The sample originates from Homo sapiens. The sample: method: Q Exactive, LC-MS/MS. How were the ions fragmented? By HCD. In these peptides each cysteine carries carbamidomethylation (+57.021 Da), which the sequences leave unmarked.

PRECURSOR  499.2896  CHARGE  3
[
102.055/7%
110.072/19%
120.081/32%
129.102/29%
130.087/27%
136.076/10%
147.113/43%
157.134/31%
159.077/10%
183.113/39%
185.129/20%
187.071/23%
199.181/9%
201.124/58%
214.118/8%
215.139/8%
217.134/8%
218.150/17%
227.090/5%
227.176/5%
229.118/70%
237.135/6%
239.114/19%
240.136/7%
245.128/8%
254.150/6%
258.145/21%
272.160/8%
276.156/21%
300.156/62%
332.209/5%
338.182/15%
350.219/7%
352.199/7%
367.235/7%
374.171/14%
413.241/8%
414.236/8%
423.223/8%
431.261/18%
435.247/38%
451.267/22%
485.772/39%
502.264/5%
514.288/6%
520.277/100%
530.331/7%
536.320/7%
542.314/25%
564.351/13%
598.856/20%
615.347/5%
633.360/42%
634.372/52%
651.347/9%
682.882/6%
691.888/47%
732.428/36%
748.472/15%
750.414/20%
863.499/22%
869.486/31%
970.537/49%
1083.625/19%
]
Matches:
1) LDALITHVLPFEK: very high, 99%
Mods: none; Precursor error: +1.6 ppm; Explained intensity: 85%; Order not fixed by the main ion series: none
Peak annotations:
* 102.055 = imm E
* 110.072 = imm H
* 120.081 = imm F
* 129.102 = y1-H2O
* 130.087 = y1-NH3
* 147.113 = y1
* 157.134 = internal AL-CO
* 159.077 = internal DA-CO
* 185.129 = internal AL
* 187.071 = internal DA
* 199.181 = internal LI-CO
* 201.124 = a2
* 215.139 = internal IT
* 217.134 = internal PF-CO
* 227.176 = internal LI
* 229.118 = b2
* 237.135 = internal HV
* 239.114 = internal TH
* 245.128 = internal PF
* 258.145 = y2-H2O
* 272.160 = a3
* 276.156 = y2
* 300.156 = b3
* 338.182 = internal THV
* 350.219 = internal HVL
* 352.199 = internal ITH
* 374.171 = internal PFE
* 413.241 = b4
* 423.223 = y3
* 435.247 = y7++
* 451.267 = internal ITHV
* 485.772 = y8++
* 502.264 = y4-H2O
* 520.277 = y4
* 542.314 = y9++
* 598.856 = y10++
* 615.347 = y5-H2O
* 633.360 = y5
* 634.372 = y11++
* 682.882 = y12-H2O++
* 691.888 = y12++
* 732.428 = y6
* 863.499 = b8
* 869.486 = y7
* 970.537 = y8
* 1083.625 = y9